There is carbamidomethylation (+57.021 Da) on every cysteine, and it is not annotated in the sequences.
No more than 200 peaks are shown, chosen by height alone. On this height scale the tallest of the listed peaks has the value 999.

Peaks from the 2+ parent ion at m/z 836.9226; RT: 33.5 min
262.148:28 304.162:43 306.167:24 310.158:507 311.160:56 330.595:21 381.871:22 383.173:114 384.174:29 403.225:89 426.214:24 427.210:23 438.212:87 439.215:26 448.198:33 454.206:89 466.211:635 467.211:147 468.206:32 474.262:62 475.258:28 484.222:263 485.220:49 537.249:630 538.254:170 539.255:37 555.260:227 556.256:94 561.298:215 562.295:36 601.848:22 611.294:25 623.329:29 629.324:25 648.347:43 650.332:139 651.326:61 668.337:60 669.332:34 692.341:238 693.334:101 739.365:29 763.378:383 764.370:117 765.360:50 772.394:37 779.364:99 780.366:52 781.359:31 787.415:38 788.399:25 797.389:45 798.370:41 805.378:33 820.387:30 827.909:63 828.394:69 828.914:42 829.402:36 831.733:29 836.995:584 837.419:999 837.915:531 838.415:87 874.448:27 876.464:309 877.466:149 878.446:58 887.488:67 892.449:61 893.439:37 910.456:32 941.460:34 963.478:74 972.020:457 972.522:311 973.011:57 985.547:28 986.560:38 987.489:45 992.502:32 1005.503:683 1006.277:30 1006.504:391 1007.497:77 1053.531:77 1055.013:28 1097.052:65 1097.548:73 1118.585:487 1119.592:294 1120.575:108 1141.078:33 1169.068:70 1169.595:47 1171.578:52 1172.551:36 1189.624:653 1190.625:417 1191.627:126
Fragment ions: y2 = 304.162; y3 = 403.225; internal K(bio)A = 426.214; b2-H2O = 466.211; b2-H2O M+1 = 467.211; y4 = 474.262; b2 = 484.222; b3-H2O = 537.249; b3-H2O M+1 = 538.254; b3-H2O M+2 = 539.255; b3 = 555.260; y5 = 561.298; b4-H2O = 650.332; b4-NH3 = 651.326; b4 = 668.337; y6 = 692.341; y7 = 763.378; y12++ = 772.394; b5-H2O = 779.364; b5-H2O M+1 = 780.366; b5 = 797.389; precursor-H2O++ = 827.909; y8 = 876.464; y8 M+1 = 877.466; b6-H2O = 892.449; b6-NH3 = 893.439; b6 = 910.456; y9-H2O = 987.489; y9 = 1005.503; y9 M+1 = 1006.504; y10 = 1118.585; y10 M+1 = 1119.592; y11 = 1189.624; y11 M+1 = 1190.625; y11 M+2 = 1191.627
Candidate: EK(bio)AIELAMSAVER (prob. 0.90)
PTMs: biotinylation on K2; Monoisotopic mass: 1671.8324 Da; Precursor error: -1.1 ppm; Matched intensity: 54%; Precursor neutral mass: 1671.831 Da; Residues whose order the peaks leave open: E12-R13

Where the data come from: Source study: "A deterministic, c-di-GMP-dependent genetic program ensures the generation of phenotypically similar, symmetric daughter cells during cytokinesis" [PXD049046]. The sample material stems from Myxococcus xanthus. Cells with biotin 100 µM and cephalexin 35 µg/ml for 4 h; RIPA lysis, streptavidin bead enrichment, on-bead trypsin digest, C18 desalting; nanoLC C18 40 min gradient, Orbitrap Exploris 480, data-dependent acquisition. Experimental condition: material: cells; treatment: biotin 100 µM and cephalexin 35 µg/ml; time: 4 h; medium: 1% CTT liquid medium; extract: streptavidin enrichment of biotinylated proteins, on-bead tryptic digest. Proteolysis: trypsin. Setup: Orbitrap Exploris 480, HCD.